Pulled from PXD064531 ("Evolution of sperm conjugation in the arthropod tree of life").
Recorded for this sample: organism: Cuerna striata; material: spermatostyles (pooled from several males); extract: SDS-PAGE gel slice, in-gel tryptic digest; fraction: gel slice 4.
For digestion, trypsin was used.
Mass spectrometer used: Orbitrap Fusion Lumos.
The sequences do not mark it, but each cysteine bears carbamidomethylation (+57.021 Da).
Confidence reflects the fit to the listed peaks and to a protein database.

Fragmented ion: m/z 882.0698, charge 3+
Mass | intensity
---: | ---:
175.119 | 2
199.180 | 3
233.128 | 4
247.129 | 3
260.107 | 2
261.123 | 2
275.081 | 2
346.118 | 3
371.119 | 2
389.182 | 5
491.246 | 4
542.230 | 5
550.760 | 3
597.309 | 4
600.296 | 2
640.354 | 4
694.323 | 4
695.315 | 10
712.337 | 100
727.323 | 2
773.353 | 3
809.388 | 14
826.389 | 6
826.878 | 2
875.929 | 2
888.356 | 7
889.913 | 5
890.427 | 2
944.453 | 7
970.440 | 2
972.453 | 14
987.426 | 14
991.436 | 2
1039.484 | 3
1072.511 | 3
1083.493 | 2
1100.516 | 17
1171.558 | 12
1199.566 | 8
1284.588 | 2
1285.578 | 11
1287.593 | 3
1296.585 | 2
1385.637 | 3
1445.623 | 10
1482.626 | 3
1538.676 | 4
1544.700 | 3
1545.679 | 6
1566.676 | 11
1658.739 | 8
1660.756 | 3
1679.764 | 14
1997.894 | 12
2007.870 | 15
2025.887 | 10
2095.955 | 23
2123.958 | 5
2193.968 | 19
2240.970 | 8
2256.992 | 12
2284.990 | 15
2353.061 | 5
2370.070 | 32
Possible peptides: no confident match
Measured neutral mass: 2643.188 Da